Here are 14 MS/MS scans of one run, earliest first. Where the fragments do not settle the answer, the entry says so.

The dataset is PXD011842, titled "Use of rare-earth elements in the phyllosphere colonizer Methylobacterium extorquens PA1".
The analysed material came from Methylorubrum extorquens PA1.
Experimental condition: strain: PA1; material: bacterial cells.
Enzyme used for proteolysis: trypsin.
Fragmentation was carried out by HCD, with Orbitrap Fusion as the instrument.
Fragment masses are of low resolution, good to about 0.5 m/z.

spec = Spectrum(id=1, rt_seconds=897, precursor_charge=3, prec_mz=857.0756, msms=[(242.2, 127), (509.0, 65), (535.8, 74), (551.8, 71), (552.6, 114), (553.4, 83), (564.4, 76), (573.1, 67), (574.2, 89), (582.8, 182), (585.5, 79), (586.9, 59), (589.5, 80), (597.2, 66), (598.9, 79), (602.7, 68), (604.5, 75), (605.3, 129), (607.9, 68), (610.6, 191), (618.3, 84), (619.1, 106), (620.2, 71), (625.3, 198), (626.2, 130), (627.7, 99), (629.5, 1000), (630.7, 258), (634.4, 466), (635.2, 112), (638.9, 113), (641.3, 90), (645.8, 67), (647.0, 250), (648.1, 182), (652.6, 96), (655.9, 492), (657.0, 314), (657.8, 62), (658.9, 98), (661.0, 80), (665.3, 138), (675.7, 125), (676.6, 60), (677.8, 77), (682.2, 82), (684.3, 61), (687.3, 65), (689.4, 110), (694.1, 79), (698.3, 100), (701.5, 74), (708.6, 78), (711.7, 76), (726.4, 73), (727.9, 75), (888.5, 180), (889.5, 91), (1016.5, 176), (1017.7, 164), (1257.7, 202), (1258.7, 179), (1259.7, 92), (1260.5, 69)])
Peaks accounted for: none made
Possible identities: no peptide assigned

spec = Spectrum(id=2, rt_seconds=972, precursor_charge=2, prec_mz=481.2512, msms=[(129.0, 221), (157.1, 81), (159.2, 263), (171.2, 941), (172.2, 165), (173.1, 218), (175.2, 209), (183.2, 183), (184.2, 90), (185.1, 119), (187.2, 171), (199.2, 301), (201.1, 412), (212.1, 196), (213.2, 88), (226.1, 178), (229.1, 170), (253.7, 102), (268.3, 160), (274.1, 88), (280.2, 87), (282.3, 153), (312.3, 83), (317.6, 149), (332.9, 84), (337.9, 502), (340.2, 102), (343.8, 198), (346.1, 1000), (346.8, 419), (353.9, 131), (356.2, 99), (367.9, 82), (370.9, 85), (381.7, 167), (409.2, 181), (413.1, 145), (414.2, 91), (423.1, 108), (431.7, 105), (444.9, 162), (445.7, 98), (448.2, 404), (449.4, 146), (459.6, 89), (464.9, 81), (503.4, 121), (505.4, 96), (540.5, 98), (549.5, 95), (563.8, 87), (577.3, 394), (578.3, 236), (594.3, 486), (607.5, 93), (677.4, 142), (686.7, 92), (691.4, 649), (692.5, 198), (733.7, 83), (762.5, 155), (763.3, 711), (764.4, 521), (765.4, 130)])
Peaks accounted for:
- 157.1: y1-H2O
- 171.2: a2
- 175.2: y1
- 199.2: b2
- 268.3: b3-H2O
- 448.2: y4
- 449.4: y4 13C
- 577.3: y5
- 763.3: y7
Possible identities:
- VVSVEGSER - 75%
- another sequence or form - 25%

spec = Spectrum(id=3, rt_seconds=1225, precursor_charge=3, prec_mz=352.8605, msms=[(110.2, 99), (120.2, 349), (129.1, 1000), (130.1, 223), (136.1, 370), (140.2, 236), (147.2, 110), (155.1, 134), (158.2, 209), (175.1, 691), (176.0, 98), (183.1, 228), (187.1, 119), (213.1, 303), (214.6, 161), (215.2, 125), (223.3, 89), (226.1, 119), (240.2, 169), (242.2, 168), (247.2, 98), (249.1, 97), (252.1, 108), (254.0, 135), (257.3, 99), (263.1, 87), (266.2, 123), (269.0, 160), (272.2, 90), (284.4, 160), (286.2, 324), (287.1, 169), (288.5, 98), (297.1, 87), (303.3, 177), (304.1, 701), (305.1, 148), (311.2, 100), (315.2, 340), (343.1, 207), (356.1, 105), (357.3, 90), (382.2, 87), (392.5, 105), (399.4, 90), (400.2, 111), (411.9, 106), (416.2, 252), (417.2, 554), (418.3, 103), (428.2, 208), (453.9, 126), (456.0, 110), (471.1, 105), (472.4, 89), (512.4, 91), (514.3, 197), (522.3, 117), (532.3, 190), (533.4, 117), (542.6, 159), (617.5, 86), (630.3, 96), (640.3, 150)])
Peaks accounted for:
- 175.1: y1
- 214.6: b4 2+
- 242.2: b2
- 304.1: y2
- 315.2: y5 2+
- 417.2: y3
- 418.3: y3 13C
- 428.2: b4
- 472.4: y8 2+
- 532.3: y4
- 640.3: b6
Possible identities:
- LKADPDIER - 95%
Monoisotopic mass: 1055.5611 Da

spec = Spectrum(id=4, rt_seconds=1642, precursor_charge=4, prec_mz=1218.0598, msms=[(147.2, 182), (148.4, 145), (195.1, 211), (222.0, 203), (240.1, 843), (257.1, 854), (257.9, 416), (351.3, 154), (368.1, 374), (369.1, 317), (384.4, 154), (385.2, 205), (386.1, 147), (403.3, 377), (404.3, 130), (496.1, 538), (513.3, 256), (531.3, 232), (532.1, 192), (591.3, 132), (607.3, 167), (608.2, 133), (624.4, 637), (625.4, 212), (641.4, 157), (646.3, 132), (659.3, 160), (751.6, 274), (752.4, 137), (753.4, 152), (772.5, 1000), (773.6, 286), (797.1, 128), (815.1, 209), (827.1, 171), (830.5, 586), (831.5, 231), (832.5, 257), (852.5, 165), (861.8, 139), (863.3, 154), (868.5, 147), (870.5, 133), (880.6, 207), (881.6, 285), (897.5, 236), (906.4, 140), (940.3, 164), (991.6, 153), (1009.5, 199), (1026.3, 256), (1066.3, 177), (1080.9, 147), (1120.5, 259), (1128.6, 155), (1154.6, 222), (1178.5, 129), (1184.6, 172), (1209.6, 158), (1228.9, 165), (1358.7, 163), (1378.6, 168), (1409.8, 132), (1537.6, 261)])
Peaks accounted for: none made
Possible identities: none found

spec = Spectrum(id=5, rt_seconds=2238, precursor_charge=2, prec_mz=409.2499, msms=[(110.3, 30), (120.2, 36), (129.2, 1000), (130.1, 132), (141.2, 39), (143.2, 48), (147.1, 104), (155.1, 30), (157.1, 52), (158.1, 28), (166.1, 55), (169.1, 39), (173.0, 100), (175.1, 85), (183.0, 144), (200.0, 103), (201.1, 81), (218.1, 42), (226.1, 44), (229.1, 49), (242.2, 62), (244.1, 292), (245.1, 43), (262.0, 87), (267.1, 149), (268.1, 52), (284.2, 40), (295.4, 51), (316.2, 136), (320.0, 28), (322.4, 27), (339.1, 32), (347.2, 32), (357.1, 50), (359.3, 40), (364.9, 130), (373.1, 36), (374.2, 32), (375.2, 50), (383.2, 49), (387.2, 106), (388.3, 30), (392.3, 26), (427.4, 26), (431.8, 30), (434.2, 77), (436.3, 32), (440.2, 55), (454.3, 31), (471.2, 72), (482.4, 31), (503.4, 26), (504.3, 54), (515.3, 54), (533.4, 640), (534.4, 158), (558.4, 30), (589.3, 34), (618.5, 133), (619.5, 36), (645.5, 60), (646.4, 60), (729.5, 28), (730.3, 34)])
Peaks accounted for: none made
Possible identities: not identified

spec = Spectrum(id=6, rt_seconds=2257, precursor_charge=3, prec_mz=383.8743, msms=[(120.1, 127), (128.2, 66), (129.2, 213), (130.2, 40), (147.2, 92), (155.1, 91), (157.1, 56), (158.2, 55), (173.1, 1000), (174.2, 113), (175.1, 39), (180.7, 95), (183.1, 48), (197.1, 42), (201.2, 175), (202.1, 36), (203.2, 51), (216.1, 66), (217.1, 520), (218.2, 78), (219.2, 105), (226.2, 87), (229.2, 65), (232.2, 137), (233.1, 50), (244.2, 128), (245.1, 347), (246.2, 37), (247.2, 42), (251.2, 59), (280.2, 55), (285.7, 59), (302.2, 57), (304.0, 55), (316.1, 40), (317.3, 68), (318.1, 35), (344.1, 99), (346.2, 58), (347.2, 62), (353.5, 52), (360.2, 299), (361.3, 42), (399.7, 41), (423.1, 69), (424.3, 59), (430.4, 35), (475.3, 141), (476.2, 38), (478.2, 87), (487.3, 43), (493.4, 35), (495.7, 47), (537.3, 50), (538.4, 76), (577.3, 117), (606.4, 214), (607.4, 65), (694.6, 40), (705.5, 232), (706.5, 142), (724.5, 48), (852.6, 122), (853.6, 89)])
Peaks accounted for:
- 120.1: imm F
- 129.2: y1-H2O
- 147.2: y1
- 173.1: a2
- 180.7: y3 2+
- 183.1: b2-H2O
- 201.2: b2
- 360.2: y3
- 361.3: y3 13C
- 475.3: y4
- 476.2: y4 13C
- 606.4: y5
- 607.4: y5 13C
- 705.5: y6
- 852.6: y7
Possible identities:
- TVPFVMDGRK - 95%
Monoisotopic mass: 1148.6012 Da; Protein match: tRNA pseudouridine synthase B (truB, A0A2N9AQS3)

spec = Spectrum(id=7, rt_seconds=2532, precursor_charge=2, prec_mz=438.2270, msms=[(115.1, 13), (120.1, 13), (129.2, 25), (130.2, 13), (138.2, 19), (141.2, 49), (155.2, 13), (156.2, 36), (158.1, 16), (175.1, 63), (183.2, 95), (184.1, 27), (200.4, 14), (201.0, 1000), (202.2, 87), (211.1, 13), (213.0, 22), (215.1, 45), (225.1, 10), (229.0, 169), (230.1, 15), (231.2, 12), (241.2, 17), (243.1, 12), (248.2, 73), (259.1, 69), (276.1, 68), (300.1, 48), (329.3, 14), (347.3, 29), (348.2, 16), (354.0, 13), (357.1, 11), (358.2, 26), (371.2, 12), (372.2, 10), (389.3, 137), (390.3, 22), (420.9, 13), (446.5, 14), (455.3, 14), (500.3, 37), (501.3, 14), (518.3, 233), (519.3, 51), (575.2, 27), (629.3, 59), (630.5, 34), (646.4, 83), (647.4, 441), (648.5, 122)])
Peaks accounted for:
- 175.1: y1
- 201.0: a2
- 229.0: b2
- 276.1: y2
- 358.2: b3
- 389.3: y3
- 390.3: y3 13C
- 500.3: y4-H2O
- 518.3: y4
- 519.3: y4 13C
- 629.3: y5-H2O
- 647.4: y5
- 648.5: y5 13C
Possible identities:
- DLEELTR - 90%
Monoisotopic mass: 874.4396 Da; Protein match: S-adenosylmethionine synthase (metK, A9W731)

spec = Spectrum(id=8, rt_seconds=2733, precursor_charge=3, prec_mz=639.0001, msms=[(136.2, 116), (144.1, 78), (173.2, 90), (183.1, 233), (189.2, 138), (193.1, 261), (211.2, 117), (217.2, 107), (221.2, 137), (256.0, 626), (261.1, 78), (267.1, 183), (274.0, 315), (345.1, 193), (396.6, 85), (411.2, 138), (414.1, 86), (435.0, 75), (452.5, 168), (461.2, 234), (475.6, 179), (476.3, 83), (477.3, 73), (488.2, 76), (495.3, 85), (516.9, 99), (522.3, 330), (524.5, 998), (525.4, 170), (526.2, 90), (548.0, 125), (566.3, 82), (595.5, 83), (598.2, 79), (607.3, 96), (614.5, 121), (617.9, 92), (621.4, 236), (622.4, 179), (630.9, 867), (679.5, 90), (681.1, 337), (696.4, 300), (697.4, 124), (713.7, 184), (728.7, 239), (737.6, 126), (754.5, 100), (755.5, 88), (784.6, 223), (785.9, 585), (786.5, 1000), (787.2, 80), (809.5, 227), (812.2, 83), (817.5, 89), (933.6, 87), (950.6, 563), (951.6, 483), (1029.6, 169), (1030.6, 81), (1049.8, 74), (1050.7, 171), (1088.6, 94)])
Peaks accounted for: none made
Possible identities: unknown

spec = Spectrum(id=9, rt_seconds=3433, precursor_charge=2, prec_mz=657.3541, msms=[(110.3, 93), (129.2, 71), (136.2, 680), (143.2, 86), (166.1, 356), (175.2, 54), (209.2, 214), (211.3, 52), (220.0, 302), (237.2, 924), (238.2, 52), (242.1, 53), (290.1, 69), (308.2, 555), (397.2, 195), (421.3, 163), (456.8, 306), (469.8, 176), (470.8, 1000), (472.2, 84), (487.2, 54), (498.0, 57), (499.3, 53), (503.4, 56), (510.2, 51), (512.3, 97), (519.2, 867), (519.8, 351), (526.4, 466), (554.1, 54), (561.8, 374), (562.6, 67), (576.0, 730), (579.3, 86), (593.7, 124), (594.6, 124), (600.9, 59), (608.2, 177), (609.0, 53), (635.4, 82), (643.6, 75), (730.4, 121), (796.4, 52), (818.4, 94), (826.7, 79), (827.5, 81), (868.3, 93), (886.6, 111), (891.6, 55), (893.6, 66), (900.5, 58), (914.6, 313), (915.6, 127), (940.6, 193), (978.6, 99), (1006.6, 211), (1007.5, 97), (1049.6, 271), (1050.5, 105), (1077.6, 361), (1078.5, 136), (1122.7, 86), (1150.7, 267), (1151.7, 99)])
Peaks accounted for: none made
Possible identities: not identified

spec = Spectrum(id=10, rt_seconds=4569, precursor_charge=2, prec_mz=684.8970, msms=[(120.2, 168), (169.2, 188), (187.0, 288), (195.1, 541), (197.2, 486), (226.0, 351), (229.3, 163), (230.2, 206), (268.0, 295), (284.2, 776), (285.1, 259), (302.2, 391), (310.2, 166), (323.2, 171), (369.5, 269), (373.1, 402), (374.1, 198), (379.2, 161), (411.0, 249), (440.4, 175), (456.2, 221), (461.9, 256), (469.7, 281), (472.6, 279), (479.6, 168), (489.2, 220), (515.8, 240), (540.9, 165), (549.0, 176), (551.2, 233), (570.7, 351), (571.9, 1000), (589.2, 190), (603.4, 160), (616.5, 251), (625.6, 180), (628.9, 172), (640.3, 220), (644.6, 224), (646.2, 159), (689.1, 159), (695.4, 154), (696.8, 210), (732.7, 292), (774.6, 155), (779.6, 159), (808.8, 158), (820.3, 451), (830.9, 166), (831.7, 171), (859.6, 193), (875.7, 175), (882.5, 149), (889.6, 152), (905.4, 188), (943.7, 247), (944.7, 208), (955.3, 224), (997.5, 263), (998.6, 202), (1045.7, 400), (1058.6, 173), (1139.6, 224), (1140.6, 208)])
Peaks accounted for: none made
Possible identities: no reliable match

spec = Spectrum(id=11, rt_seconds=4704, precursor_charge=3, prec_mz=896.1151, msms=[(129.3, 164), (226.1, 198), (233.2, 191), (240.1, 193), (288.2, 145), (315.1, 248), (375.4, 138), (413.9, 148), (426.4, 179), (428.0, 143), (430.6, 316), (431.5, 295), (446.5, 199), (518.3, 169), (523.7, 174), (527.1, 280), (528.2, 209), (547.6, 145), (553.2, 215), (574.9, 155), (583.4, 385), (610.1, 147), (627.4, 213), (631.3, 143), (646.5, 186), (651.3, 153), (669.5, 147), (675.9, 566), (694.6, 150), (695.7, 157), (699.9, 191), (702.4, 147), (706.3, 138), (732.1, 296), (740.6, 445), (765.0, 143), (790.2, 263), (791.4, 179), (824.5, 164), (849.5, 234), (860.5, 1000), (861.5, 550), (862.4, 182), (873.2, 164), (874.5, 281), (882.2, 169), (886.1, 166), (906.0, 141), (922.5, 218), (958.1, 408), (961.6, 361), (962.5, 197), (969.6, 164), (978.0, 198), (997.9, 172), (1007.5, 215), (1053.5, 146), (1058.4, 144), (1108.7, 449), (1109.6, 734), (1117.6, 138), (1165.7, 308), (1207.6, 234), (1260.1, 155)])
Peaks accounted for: none made
Possible identities: no confident match

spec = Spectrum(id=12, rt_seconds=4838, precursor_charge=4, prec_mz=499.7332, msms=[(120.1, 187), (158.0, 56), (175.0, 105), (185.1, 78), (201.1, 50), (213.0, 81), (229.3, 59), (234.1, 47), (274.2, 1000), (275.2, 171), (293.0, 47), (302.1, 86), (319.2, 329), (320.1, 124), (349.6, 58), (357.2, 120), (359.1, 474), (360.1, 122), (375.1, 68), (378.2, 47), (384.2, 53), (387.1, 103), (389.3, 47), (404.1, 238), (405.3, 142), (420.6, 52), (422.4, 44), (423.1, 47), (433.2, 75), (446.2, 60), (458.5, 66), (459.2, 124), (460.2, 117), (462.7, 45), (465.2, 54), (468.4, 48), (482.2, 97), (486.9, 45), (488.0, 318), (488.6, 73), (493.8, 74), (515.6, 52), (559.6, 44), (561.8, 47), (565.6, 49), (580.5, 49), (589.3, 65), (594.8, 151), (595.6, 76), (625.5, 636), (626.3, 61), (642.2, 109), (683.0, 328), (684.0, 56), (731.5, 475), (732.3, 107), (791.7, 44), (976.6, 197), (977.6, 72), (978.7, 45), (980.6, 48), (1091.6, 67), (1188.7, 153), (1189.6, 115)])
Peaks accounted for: none made
Possible identities: no confident match

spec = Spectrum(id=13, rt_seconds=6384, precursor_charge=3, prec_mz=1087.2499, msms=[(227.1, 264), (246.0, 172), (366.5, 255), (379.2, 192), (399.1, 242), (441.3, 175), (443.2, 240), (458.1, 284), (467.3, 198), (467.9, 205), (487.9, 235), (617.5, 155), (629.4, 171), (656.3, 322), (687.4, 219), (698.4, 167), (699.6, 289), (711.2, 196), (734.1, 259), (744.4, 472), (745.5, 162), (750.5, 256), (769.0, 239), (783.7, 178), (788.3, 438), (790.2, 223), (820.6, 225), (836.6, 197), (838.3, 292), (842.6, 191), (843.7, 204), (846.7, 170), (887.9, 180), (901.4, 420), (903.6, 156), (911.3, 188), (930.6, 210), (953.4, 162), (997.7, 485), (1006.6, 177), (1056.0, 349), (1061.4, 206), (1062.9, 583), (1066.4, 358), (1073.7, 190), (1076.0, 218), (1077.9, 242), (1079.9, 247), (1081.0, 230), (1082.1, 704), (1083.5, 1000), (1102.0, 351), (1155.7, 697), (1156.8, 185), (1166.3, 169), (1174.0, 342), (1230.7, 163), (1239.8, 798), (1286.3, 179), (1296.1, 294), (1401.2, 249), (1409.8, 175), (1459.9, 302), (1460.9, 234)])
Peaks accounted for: none made
Possible identities: not identified

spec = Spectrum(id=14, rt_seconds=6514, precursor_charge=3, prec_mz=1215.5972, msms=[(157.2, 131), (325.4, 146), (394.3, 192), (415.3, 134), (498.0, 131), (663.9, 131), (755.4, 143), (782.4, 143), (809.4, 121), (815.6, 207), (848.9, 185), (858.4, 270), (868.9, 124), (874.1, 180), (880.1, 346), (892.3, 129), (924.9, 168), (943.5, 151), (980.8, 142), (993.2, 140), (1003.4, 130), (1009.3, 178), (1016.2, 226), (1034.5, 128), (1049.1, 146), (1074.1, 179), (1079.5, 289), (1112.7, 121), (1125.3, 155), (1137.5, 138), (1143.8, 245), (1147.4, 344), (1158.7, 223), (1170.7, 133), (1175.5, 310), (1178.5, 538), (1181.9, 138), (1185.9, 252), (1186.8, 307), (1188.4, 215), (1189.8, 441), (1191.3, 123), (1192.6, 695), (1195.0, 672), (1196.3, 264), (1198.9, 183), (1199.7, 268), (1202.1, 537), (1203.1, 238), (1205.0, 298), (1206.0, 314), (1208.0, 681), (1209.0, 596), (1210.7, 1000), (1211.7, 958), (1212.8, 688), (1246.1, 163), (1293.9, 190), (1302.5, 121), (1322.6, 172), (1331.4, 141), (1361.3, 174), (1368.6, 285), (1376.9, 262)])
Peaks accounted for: none made
Possible identities: no confident match